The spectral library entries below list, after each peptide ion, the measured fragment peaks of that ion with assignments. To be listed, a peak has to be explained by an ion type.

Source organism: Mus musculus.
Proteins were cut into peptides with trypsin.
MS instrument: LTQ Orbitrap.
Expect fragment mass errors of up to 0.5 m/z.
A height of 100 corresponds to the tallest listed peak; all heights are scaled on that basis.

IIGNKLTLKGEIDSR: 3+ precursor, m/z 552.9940
199.2=5 [a2] 227.1=5 [b2] 262.2=55 [y2]
402.9=4 [y7²⁺] 490.3=4 [y4] 508.3=4 [b5-H2O]
676.3=21 [y6] 677.5=7 [y6 13C] 698.5=100 [b13²⁺]
716.0=68 [y13²⁺] 772.4=6 [y14²⁺] 804.5=3 [y7]
853.5=6 [b8] 854.6=3 [b8 13C]
ID confidence: 99%